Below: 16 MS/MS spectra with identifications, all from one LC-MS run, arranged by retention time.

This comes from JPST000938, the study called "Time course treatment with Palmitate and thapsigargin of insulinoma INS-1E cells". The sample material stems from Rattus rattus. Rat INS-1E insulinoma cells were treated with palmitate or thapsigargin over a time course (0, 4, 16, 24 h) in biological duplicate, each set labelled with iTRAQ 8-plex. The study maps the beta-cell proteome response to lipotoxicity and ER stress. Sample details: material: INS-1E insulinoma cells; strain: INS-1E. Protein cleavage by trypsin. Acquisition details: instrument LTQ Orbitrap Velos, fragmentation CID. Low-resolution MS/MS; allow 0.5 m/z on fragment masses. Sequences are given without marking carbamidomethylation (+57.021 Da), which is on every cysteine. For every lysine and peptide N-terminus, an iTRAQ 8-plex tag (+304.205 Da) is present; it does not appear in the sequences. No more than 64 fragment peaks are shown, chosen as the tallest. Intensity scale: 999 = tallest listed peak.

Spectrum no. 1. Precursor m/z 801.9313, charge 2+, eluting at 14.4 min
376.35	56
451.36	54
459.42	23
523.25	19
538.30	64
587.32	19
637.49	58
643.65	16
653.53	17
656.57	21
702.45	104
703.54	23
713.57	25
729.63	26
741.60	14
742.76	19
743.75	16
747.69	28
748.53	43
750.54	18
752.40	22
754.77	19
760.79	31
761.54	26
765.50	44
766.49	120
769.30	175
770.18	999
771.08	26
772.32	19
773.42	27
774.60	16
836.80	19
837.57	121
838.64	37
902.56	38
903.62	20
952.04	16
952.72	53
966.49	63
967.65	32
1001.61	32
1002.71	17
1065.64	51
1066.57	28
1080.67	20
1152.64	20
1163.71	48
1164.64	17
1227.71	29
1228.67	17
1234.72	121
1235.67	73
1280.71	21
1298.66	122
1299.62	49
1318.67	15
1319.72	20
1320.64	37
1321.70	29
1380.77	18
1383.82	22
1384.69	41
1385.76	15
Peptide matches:
- AM(+15.99)QDAEVSK 0.99
Elemental formula: C53[13C]14H115N17[15N]2O23S
Explained intensity: 24%
Identified fragments: 451.36 -> y1 | 538.30 -> y2 | 637.49 -> y3 | 766.49 -> y4 | 837.57 -> y5 | 952.72 -> y6 | 1080.67 -> y7 | 1227.71 -> y8 | 376.35 -> b1 | 966.49 -> b6 | 1065.64 -> b7 | 1152.64 -> b8 | 838.64 -> y5 M+1 | 967.65 -> b6 M+1 | 1066.57 -> b7 M+1 | 1228.67 -> y8 M+1

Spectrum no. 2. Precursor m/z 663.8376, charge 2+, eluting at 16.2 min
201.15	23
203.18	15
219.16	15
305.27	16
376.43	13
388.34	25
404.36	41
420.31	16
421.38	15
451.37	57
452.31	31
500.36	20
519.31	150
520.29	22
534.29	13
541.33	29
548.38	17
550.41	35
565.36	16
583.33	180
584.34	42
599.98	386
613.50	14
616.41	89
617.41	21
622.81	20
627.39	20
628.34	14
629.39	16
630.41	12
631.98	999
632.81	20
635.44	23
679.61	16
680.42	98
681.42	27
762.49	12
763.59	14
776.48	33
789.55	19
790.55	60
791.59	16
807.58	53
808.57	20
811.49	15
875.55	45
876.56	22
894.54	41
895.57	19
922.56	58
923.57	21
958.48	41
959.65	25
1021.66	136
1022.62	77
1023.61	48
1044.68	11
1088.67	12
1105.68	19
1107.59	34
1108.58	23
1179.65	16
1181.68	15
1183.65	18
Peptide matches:
- M(+15.99)IDM(+15.99)PVER 0.90
Elemental formula: C48[13C]7H95N14[15N]O18S2
Explained intensity: 5%
Identified fragments: 875.55 -> y7 | 680.42 -> b3 | 681.42 -> b3 M+1 | 876.56 -> y7 M+1

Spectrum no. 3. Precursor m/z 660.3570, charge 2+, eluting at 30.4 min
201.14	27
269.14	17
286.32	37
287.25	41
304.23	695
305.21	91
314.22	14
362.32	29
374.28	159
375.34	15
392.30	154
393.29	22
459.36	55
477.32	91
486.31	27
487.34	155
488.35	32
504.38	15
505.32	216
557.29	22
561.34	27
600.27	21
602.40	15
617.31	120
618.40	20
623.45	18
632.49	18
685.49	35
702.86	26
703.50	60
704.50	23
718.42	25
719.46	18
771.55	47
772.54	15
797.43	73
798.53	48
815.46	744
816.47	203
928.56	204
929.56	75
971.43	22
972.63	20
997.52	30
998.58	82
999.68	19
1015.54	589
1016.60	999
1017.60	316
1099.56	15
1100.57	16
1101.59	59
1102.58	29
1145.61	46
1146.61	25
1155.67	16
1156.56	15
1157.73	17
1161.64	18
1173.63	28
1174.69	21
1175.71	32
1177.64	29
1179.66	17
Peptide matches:
- SLPTPTDER 0.99
Elemental formula: C49[13C]7H94N15[15N]O20
Explained intensity: 73%
Identified fragments: 304.23 -> y2 | 617.31 -> y5 | 718.42 -> y6 | 815.46 -> y7 | 928.56 -> y8 | 392.30 -> b1 | 505.32 -> b2 | 602.40 -> b3 | 703.50 -> b4 | 1016.60 -> b7 | 1145.61 -> b8 | 287.25 -> y2-NH3 | 600.27 -> y5-NH3 | 797.43 -> y7-H2O | 487.34 -> b2-H2O | 685.49 -> b4-H2O | 998.58 -> b7-H2O | 477.32 -> a2 | 393.29 -> b1 M+1 | 618.40 -> y5 M+1 | 704.50 -> b4 M+1 | 798.53 -> y7-H2O M+1 | 816.47 -> y7 M+1 | 929.56 -> y8 M+1 | 999.68 -> b7-H2O M+1 | 1017.60 -> b7 M+1 | 1146.61 -> b8 M+1

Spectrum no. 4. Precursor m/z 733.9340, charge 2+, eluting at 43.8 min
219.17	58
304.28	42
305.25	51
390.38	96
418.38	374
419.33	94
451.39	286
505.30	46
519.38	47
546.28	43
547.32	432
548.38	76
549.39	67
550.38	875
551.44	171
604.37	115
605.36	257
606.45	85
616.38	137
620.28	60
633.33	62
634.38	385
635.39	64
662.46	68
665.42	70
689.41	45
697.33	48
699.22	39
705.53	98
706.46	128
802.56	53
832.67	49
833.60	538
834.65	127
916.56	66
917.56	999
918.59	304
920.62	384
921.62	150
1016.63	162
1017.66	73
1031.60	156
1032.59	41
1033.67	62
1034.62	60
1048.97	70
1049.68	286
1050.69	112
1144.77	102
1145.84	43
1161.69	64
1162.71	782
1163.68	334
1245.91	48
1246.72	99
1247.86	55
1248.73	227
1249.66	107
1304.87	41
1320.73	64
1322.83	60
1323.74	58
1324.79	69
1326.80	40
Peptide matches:
- LESPADVK 0.98
Elemental formula: C51[13C]14H111N15[15N]2O20
Explained intensity: 63%
Protein: Neurobeachin-like 2 (Nbeal2, A0A8I6A0G8)
Identified fragments: 451.39 -> y1 | 550.38 -> y2 | 665.42 -> y3 | 833.60 -> y5 | 920.62 -> y6 | 1049.68 -> y7 | 418.38 -> b1 | 547.32 -> b2 | 634.38 -> b3 | 802.56 -> b5 | 917.56 -> b6 | 1016.63 -> b7 | 1031.60 -> y7-H2O | 616.38 -> b3-H2O | 390.38 -> a1 | 519.38 -> a2 | 419.33 -> b1 M+1 | 548.38 -> b2 M+1 | 551.44 -> y2 M+1 | 635.39 -> b3 M+1 | 834.65 -> y5 M+1 | 918.59 -> b6 M+1 | 921.62 -> y6 M+1 | 1017.66 -> b7 M+1 | 1050.69 -> y7 M+1

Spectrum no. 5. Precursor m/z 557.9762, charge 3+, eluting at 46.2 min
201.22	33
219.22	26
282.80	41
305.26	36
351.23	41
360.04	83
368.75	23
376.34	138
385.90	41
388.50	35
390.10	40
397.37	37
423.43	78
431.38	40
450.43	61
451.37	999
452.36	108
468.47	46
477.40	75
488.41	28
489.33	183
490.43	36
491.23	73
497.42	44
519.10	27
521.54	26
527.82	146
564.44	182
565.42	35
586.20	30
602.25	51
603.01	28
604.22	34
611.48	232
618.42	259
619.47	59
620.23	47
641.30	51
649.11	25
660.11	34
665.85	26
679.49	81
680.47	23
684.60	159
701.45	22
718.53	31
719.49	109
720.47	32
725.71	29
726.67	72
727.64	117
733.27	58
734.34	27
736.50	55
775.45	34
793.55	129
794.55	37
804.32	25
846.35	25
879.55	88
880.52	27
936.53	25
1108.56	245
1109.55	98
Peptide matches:
- ALETCGGDLK 0.99
Elemental formula: C57[13C]14H122N18[15N]2O23S
Explained intensity: 70%
Protein: Elongation factor Ts, mitochondrial (Tsfm, Q9QYU2)
Identified fragments: 451.37 -> y1 | 564.44 -> y2 | 282.80 -> y2²⁺ | 679.49 -> y3 | 736.50 -> y4 | 368.75 -> y4²⁺ | 793.55 -> y5 | 397.37 -> y5²⁺ | 477.40 -> y6²⁺ | 527.82 -> y7²⁺ | 649.11 -> y9²⁺ | 376.34 -> b1 | 489.33 -> b2 | 618.42 -> b3 | 719.49 -> b4 | 879.55 -> b5 | 936.53 -> b6 | 497.42 -> b7²⁺ | 1108.56 -> b8 | 611.48 -> b9²⁺ | 718.53 -> y4-H2O | 701.45 -> b4-H2O | 452.36 -> y1 M+1 | 490.43 -> b2 M+1 | 565.42 -> y2 M+1 | 619.47 -> b3 M+1 | 680.47 -> y3 M+1 | 720.47 -> b4 M+1 | 794.55 -> y5 M+1 | 880.52 -> b5 M+1 | 1109.55 -> b8 M+1

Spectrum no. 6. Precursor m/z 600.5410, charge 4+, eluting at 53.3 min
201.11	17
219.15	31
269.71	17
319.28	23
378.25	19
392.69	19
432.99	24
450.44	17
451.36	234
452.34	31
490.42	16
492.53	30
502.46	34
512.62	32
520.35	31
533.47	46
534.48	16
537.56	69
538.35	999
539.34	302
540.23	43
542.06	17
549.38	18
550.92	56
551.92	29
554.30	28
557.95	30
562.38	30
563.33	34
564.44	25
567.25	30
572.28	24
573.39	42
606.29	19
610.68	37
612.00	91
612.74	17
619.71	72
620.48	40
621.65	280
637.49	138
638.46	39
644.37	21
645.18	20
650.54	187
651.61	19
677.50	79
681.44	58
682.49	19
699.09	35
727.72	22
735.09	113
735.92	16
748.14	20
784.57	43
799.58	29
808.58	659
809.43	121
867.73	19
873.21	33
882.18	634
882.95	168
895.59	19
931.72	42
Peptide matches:
- SHGDYCTLDDM(+15.99)FVSK 0.99
Elemental formula: C89[13C]14H159N25[15N]2O34S2
Explained intensity: 61%
Identified fragments: 451.36 -> y1 | 538.35 -> y2 | 637.49 -> y3 | 319.28 -> y3²⁺ | 784.57 -> y4 | 563.33 -> b7²⁺ | 677.50 -> b9²⁺ | 735.09 -> b10²⁺ | 808.58 -> b11²⁺ | 882.18 -> b12²⁺ | 520.35 -> y2-H2O | 452.34 -> y1 M+1 | 539.34 -> y2 M+1 | 638.46 -> y3 M+1

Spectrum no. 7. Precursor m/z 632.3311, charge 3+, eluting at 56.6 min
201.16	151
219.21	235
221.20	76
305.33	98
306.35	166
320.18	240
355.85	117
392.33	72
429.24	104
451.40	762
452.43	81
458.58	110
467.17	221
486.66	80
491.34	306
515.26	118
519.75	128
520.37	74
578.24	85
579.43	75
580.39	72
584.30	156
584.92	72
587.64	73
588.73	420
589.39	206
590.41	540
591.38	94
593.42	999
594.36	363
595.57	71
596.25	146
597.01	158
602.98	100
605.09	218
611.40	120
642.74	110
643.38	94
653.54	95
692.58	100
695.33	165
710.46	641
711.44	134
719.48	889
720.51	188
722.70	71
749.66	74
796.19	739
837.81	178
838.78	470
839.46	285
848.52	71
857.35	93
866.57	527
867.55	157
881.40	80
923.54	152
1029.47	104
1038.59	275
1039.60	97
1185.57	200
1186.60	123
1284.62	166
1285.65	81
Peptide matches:
- SVVEFGDM(+15.99)VCK 0.99
Elemental formula: C68[13C]14H135N19[15N]2O25S2
Explained intensity: 65%
Protein: Transcriptional regulator ATRX (Atrx, P70486)
Identified fragments: 451.40 -> y1 | 611.40 -> y2 | 306.35 -> y2²⁺ | 710.46 -> y3 | 355.85 -> y3²⁺ | 857.35 -> y4 | 429.24 -> y4²⁺ | 486.66 -> y5²⁺ | 1029.47 -> y6 | 515.26 -> y6²⁺ | 588.73 -> y7²⁺ | 653.54 -> y8²⁺ | 392.33 -> b1 | 491.34 -> b2 | 590.41 -> b3 | 719.48 -> b4 | 866.57 -> b5 | 923.54 -> b6 | 1038.59 -> b7 | 519.75 -> b7²⁺ | 1185.57 -> b8 | 1284.62 -> b9 | 642.74 -> b9²⁺ | 722.70 -> b10²⁺ | 839.46 -> y4-H2O | 848.52 -> b5-H2O | 584.30 -> b8-H2O²⁺ | 593.42 -> b8²⁺ or y2-H2O | 452.43 -> y1 M+1 | 591.38 -> b3 M+1 | 711.44 -> y3 M+1 | 720.51 -> b4 M+1 | 867.55 -> b5 M+1 | 1039.60 -> b7 M+1 | 1186.60 -> b8 M+1 | 1285.65 -> b9 M+1

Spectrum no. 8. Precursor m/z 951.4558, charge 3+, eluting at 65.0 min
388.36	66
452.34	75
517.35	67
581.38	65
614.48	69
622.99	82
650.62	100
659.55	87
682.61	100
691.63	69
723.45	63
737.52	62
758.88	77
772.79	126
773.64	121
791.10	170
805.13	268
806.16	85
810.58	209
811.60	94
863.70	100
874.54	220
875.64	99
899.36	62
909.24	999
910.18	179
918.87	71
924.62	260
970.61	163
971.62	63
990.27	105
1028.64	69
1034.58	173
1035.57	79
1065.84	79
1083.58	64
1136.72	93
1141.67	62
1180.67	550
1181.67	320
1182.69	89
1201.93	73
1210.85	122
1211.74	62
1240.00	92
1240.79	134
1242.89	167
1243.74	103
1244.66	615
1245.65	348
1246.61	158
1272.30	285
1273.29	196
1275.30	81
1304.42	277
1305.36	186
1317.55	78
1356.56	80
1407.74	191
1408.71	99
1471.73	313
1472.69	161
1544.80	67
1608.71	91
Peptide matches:
- M(+15.99)EAAGFTISGADHPICPVM(+15.99)LGDAR 0.99
Elemental formula: C114[13C]7H194N33[15N]O39S3
Explained intensity: 36%
Protein: Glycine C-acetyltransferase (Gcat, A0A0G2K2Q2)
Identified fragments: 874.54 -> y8 | 1034.58 -> y9 | 1244.66 -> y11 | 622.99 -> y11²⁺ | 691.63 -> y12²⁺ | 1065.84 -> y20²⁺ | 1136.72 -> y22²⁺ | 452.34 -> b1 | 581.38 -> b2 | 723.45 -> b4 | 1028.64 -> b7 | 1141.67 -> b8 | 1356.56 -> b11 | 1471.73 -> b12 | 1608.71 -> b13 | 805.13 -> b13²⁺ | 990.27 -> b16²⁺ | 1304.42 -> b22²⁺ | 682.61 -> y12-H2O²⁺ | 875.64 -> y8 M+1 | 1035.57 -> y9 M+1 | 1245.65 -> y11 M+1 | 1472.69 -> b12 M+1

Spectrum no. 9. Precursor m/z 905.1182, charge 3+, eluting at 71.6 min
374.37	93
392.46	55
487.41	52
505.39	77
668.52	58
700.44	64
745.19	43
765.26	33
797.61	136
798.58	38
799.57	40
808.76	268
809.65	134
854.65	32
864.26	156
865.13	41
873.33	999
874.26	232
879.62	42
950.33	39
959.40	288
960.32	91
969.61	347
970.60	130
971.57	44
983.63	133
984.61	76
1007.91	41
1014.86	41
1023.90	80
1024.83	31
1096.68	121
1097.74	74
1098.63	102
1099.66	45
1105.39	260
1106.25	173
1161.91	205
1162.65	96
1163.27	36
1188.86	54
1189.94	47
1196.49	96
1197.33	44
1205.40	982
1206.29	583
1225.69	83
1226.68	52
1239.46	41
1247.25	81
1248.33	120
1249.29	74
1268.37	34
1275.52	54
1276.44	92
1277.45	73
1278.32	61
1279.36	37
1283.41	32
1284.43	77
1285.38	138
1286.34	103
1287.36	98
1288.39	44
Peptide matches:
- SIYEGDESFRELSPVSFQYR 0.99
Elemental formula: C115[13C]7H181N30[15N]O39
Explained intensity: 50%
Protein: RWD domain-containing protein 4 (Rwdd4, Q569B7)
Identified fragments: 700.44 -> y5 | 983.63 -> y8 | 1096.68 -> y9 | 1225.69 -> y10 | 808.76 -> y13²⁺ | 873.33 -> y14²⁺ | 959.40 -> y16²⁺ | 1023.90 -> y17²⁺ | 1105.39 -> y18²⁺ | 1161.91 -> y19²⁺ | 392.46 -> b1 | 505.39 -> b2 | 668.52 -> b3 | 797.61 -> b4 | 854.65 -> b5 | 969.61 -> b6 | 1098.63 -> b7 | 745.19 -> b10²⁺ | 1188.86 -> b18²⁺ | 879.62 -> y7-NH3 | 864.26 -> y14-H2O²⁺ | 487.41 -> b2-H2O | 798.58 -> b4 M+1 | 970.60 -> b6 M+1 | 984.61 -> y8 M+1 | 1097.74 -> y9 M+1 | 1099.66 -> b7 M+1 | 1226.68 -> y10 M+1

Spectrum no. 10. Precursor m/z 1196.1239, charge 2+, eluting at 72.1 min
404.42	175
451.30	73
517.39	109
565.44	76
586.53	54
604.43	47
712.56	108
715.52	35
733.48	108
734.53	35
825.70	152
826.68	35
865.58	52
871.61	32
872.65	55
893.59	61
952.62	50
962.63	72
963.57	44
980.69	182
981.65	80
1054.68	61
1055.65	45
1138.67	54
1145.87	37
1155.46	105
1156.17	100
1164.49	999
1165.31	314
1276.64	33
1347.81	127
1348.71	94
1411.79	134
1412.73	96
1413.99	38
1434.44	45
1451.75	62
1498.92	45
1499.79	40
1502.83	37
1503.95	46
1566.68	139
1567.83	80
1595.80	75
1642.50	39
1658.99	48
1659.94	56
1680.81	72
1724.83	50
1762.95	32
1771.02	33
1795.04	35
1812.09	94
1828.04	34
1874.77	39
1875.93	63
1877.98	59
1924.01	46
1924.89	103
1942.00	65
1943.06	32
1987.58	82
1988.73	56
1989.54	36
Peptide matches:
- VLSECSPLM(+15.99)NDIFNK 0.99
Elemental formula: C90[13C]14H171N25[15N]2O32S2
Explained intensity: 45%
Protein: Coatomer subunit beta (Copb1, P23514)
Identified fragments: 451.30 -> y1 | 565.44 -> y2 | 712.56 -> y3 | 825.70 -> y4 | 1054.68 -> y6 | 1411.79 -> y9 | 1498.92 -> y10 | 1658.99 -> y11 | 1874.77 -> y13 | 404.42 -> b1 | 517.39 -> b2 | 604.43 -> b3 | 733.48 -> b4 | 893.59 -> b5 | 980.69 -> b6 | 1451.75 -> b10 | 1566.68 -> b11 | 1771.02 -> y12-NH3 | 586.53 -> b3-H2O | 715.52 -> b4-H2O | 962.63 -> b6-H2O | 1924.01 -> b14-NH3 | 865.58 -> a5 | 952.62 -> a6 | 734.53 -> b4 M+1 | 826.68 -> y4 M+1 | 963.57 -> b6-H2O M+1 | 981.65 -> b6 M+1 | 1055.65 -> y6 M+1 | 1412.73 -> y9 M+1 | 1499.79 -> y10 M+1 | 1567.83 -> b11 M+1 | 1659.94 -> y11 M+1

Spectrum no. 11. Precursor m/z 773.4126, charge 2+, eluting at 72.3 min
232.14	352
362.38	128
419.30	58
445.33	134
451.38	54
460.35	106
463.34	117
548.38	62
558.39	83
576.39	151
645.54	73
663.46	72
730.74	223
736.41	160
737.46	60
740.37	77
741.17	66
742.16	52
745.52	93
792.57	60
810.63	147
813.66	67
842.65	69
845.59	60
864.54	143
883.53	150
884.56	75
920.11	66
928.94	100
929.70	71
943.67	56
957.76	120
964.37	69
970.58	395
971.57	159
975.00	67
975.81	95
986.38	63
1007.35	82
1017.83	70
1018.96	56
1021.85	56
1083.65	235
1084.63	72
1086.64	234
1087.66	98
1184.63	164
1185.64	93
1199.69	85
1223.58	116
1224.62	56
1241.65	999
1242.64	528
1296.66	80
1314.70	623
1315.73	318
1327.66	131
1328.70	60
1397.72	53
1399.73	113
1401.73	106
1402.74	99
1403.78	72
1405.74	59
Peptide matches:
- GTISFFEIDGR 0.99
Elemental formula: C63[13C]7H108N17[15N]O21
Explained intensity: 51%
Protein: Histone acetyltransferase KAT5 (Kat5, Q99MK2)
Identified fragments: 232.14 -> y2 | 460.35 -> y4 | 736.41 -> y6 | 883.53 -> y7 | 970.58 -> y8 | 1083.65 -> y9 | 1184.63 -> y10 | 362.38 -> b1 | 463.34 -> b2 | 576.39 -> b3 | 663.46 -> b4 | 810.63 -> b5 | 1086.64 -> b7 | 1199.69 -> b8 | 1314.70 -> b9 | 445.33 -> b2-H2O | 558.39 -> b3-H2O | 645.54 -> b4-H2O | 792.57 -> b5-H2O | 1296.66 -> b9-H2O | 548.38 -> a3 | 737.46 -> y6 M+1 | 884.56 -> y7 M+1 | 971.57 -> y8 M+1 | 1084.63 -> y9 M+1 | 1087.66 -> b7 M+1 | 1185.64 -> y10 M+1 | 1315.73 -> b9 M+1

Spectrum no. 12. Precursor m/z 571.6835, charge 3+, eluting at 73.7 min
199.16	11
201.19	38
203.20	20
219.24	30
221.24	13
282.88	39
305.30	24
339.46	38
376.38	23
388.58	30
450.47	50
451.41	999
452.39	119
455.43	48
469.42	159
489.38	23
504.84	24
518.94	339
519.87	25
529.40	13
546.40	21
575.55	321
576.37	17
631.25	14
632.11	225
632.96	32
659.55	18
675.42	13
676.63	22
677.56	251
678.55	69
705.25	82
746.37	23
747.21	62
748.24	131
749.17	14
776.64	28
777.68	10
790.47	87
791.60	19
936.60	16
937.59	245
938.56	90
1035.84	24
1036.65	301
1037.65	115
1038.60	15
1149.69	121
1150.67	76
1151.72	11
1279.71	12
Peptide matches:
- AIGEDFVLLK 0.99
Elemental formula: C66[13C]14H133N17[15N]2O21
Explained intensity: 82%
Protein: non-specific serine/threonine protein kinase (Mink1, F1LN69)
Identified fragments: 451.41 -> y1 | 282.88 -> y2²⁺ | 677.56 -> y3 | 339.46 -> y3²⁺ | 776.64 -> y4 | 376.38 -> b1 | 489.38 -> b2 | 546.40 -> b3 | 675.42 -> b4 | 790.47 -> b5 | 937.59 -> b6 | 469.42 -> b6²⁺ | 1036.65 -> b7 | 518.94 -> b7²⁺ | 1149.69 -> b8 | 575.55 -> b8²⁺ | 632.11 -> b9²⁺ | 452.39 -> y1 M+1 | 678.55 -> y3 M+1 | 777.68 -> y4 M+1 | 791.60 -> b5 M+1 | 938.56 -> b6 M+1 | 1037.65 -> b7 M+1 | 1150.67 -> b8 M+1

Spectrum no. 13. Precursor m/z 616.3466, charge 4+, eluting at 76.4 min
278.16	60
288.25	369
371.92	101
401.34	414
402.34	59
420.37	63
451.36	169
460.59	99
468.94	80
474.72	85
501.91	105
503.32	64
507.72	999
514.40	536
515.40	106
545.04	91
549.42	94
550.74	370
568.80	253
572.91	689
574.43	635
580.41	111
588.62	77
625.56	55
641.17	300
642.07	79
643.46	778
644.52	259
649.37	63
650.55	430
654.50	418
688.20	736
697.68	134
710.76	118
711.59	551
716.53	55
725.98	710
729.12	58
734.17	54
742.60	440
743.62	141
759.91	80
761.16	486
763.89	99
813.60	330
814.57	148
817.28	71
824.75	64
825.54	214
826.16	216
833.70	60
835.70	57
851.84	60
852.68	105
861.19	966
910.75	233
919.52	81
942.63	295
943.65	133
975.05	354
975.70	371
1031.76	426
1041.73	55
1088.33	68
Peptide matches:
- DEYKYNVEAVELLIR 0.99
Elemental formula: C98[13C]14H180N26[15N]2O33
Explained intensity: 55%
Protein: CCR4-NOT transcription complex, subunit 1 (Cnot1, G3V7M0)
Identified fragments: 288.25 -> y2 | 401.34 -> y3 | 514.40 -> y4 | 643.46 -> y5 | 742.60 -> y6 | 371.92 -> y6²⁺ | 813.60 -> y7 | 942.63 -> y8 | 1041.73 -> y9 | 420.37 -> b1 | 549.42 -> b2 | 572.91 -> b4²⁺ | 654.50 -> b5²⁺ | 711.59 -> b6²⁺ | 761.16 -> b7²⁺ | 825.54 -> b8²⁺ | 861.19 -> b9²⁺ | 910.75 -> b10²⁺ | 975.05 -> b11²⁺ | 1031.76 -> b12²⁺ | 1088.33 -> b13²⁺ | 402.34 -> y3 M+1 | 515.40 -> y4 M+1 | 644.52 -> y5 M+1 | 743.62 -> y6 M+1 | 814.57 -> y7 M+1 | 943.65 -> y8 M+1

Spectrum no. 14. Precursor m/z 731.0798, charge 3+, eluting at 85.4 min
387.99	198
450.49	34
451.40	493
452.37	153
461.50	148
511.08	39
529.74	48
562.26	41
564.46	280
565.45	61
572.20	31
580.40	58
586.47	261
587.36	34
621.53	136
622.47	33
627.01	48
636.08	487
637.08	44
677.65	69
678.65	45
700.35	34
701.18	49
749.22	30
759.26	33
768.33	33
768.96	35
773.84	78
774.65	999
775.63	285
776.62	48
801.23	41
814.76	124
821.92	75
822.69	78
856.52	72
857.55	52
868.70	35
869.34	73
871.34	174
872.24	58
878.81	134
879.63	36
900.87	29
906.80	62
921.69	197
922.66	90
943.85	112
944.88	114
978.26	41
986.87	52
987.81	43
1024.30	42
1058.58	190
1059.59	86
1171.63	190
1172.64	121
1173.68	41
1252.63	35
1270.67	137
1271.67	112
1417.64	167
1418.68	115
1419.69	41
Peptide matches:
- FQEFSDIVM(+15.99)PLIK 0.99
Elemental formula: C88[13C]14H163N21[15N]2O27S
Explained intensity: 72%
Protein: Ecm29 proteasome adaptor and scaffold (Ecpas, A0A8I6A123)
Identified fragments: 451.40 -> y1 | 564.46 -> y2 | 677.65 -> y3 | 774.65 -> y4 | 387.99 -> y4²⁺ | 921.69 -> y5 | 461.50 -> y5²⁺ | 511.08 -> y6²⁺ | 580.40 -> b2 | 856.52 -> b4 | 1058.58 -> b6 | 529.74 -> b6²⁺ | 1171.63 -> b7 | 586.47 -> b7²⁺ | 1270.67 -> b8 | 636.08 -> b8²⁺ | 1417.64 -> b9 | 814.76 -> b11²⁺ | 871.34 -> b12²⁺ | 627.01 -> b8-H2O²⁺ | 565.45 -> y2 M+1 | 775.63 -> y4 M+1 | 922.66 -> y5 M+1 | 1059.59 -> b6 M+1 | 1172.64 -> b7 M+1 | 1271.67 -> b8 M+1 | 1418.68 -> b9 M+1

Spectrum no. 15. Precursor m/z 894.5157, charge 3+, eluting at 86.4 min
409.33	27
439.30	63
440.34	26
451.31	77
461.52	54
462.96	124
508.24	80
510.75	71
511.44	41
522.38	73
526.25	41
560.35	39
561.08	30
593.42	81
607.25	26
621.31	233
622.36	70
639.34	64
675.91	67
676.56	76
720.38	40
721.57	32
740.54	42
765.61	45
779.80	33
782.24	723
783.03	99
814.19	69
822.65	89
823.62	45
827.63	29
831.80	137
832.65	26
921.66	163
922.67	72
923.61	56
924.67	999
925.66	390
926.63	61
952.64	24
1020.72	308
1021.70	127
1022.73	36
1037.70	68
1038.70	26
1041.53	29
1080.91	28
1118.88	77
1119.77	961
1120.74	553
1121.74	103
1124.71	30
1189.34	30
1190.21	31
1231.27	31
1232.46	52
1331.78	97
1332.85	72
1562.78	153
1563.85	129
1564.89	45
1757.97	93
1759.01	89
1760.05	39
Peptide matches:
- SFLIGVVVPDPESLPSFAAK 0.99
Elemental formula: C112[13C]14H201N27[15N]2O34
Explained intensity: 75%
Protein: Long-chain-fatty-acid--CoA ligase 5 (Acsl5, O88813)
Identified fragments: 451.31 -> y1 | 522.38 -> y2 | 593.42 -> y3 | 740.54 -> y4 | 827.63 -> y5 | 924.67 -> y6 | 462.96 -> y6²⁺ | 1037.70 -> y7 | 1124.71 -> y8 | 675.91 -> y10²⁺ | 1562.78 -> y12 | 782.24 -> y12²⁺ | 831.80 -> y13²⁺ | 765.61 -> b4 | 921.66 -> b6 | 1020.72 -> b7 | 1119.77 -> b8 | 1331.78 -> b10 | 1757.97 -> b14 | 1080.91 -> b18²⁺ | 822.65 -> b5 or y13-H2O²⁺ | 922.67 -> b6 M+1 | 925.66 -> y6 M+1 | 1021.70 -> b7 M+1 | 1038.70 -> y7 M+1 | 1120.74 -> b8 M+1 | 1332.85 -> b10 M+1 | 1563.85 -> y12 M+1 | 1759.01 -> b14 M+1

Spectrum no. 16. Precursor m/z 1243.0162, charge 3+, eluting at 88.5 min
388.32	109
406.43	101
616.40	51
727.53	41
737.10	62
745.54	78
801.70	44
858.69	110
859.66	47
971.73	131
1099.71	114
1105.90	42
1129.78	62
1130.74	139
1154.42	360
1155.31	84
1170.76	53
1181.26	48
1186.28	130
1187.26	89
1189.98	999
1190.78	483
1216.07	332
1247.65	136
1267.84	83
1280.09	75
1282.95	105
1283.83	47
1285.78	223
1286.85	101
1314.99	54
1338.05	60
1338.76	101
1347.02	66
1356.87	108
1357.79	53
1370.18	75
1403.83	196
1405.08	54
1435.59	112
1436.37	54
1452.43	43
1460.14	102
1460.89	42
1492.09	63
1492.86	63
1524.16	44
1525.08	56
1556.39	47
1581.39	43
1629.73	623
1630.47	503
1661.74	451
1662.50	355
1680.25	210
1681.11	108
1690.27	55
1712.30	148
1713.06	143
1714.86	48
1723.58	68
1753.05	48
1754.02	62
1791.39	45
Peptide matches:
- TPIEILQADAPPIIVGEEYPRNPLVLVYM(+15.99)R 0.85
Elemental formula: C164[13C]7H276N41[15N]O48S
Explained intensity: 25%
Protein: ubiquitinyl hydrolase 1 (Otud6b, A0A1W2Q6D9)
Identified fragments: 1186.28 -> y20²⁺ | 1314.99 -> y23²⁺ | 1435.59 -> y25²⁺ | 1492.09 -> y26²⁺ | 1556.39 -> y27²⁺ | 1661.74 -> y29²⁺ | 406.43 -> b1 | 616.40 -> b3 | 745.54 -> b4 | 858.69 -> b5 | 971.73 -> b6 | 1099.71 -> b7 | 1170.76 -> b8 | 1285.78 -> b9 | 1356.87 -> b10 | 1267.84 -> b9-H2O | 1338.76 -> b10-H2O | 859.66 -> b5 M+1 | 1286.85 -> b9 M+1 | 1357.79 -> b10 M+1